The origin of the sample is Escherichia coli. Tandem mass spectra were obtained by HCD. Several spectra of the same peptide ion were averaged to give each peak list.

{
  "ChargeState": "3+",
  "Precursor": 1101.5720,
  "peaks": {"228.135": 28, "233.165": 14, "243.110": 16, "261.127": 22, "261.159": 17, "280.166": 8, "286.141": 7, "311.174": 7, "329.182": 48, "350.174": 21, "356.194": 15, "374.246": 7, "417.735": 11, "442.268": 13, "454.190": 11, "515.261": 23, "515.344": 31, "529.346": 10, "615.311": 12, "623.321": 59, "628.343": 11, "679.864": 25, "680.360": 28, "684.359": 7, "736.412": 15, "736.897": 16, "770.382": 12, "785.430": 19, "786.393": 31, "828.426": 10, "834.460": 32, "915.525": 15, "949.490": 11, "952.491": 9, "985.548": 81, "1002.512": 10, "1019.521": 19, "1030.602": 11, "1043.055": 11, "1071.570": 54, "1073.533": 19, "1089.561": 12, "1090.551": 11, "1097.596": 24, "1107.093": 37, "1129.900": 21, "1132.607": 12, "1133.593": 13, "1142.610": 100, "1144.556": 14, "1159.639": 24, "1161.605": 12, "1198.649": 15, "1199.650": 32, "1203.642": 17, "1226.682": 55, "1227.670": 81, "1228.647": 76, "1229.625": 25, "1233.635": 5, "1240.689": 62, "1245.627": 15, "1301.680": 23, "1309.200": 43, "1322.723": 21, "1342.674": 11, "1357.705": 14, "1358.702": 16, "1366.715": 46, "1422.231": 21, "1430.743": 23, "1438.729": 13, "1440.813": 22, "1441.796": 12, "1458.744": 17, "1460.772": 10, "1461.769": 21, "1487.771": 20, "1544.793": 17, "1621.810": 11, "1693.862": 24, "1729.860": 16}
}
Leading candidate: TLNLQ[Deamidated]DYGIAAGN[Deamidated]SANLIILPAENGFDALRR (likely); alternatively TLN[Deamidated]LQDYGIAAGN[Deamidated]SANLIILPAENGFDALRR (unlikely)
The fragments leave the site open.
Protein: Cytosine deaminase (codA, P25524) | Residues: 361-391
Marked peaks under the best match: 515.344 [y4]; 834.460 [y7 +GFD]; 417.735 [y7++]; 1245.627 [y11]; 623.321 [y11++]; 1358.702 [y12 +L]; 679.864 [y12++]; 736.412 [y13++ +I]; 985.548 [y18++]; 1043.055 [y19++ +N[Deamidated]]; 1071.570 [y20++ +G]; 1107.093 [y21++ +A]; 1142.610 [y22++ +A]; 1227.670 [y24++ +GI]; 1309.200 [y25++ +Y]; 1366.715 [y26++ +D]; 1487.771 [y28++ +LQ[Deamidated]]; 1544.793 [y29++ +N]; 329.182 [b3 +TLN]; 442.268 [b4 +L]; 1019.521 [b9]; 1090.551 [b10 +A]; 1133.593 [y22-H2O++]; 1357.705 [y26-H2O++]; 1422.231 [y27-H2O++]; 311.174 [b3-H2O]; 1073.533 [b10-NH3]; 1144.556 [b11-NH3]; 228.135 [LN internal]; 680.360 [y12++ isotope]